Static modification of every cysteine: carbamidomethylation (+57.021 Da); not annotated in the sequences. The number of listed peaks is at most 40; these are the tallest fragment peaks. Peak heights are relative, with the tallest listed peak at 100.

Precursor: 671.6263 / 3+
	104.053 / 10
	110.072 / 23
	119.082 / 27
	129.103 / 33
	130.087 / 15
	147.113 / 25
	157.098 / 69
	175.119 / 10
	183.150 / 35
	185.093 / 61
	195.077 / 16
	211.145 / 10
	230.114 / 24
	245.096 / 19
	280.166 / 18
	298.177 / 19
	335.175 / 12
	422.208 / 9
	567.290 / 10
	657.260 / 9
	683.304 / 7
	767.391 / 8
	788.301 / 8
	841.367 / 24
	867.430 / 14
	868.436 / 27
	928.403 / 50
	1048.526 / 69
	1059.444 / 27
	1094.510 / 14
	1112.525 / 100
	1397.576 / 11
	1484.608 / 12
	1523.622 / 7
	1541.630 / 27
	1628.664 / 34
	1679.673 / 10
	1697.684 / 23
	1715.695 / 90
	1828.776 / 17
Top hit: SPISSGSGGSHMSGTSSSSGMK, probability 0.99
Modified residues: none
Chemical formula: C77H129N25O34S2
Calculated monoisotopic mass: 2011.8575 Da
Mass error: -0.2 ppm
Bonds covered: 13 of 21
Protein: Mediator of RNA polymerase II transcription subunit 1 (MED1, Q15648)
Residues: 1223-1244
Taxon: Homo sapiens
Precursor neutral mass: 2011.857 Da
Order not shown by the fragments: S1-P2, G8-H11, G14-T15, G20-M21
Fragment matches: 104.053 -> imm(M) | 110.072 -> imm(H) | 129.103 -> y_1-H2O | 130.087 -> y_1-NH3 | 147.113 -> y_1 | 157.098 -> a_2 | 183.150 -> int(PI-CO) | 185.093 -> b_2 | 211.145 -> int(PI) | 280.166 -> b_3-H2O | 298.177 -> b_3 | 335.175 -> y_3 | 422.208 -> y_4 | 683.304 -> y_7 | 841.367 -> y_9 | 928.403 -> y_10 | 1059.444 -> y_11 | 1397.576 -> y_15 | 1484.608 -> y_16 | 1523.622 -> y_17-H2O | 1541.630 -> y_17 | 1628.664 -> y_18 | 1697.684 -> y_19-H2O | 1715.695 -> y_19 | 1828.776 -> y_20

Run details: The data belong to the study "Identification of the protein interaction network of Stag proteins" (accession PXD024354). Species: Homo sapiens. Experimental condition: strain: HCT116 RAD21-mAID-mClover OsTIR1; material: chromatin-bound protein immunoprecipitate. The proteins were cleaved with trypsin. Data were collected on Q Exactive. Note that fragments of known charge are reported as if singly charged.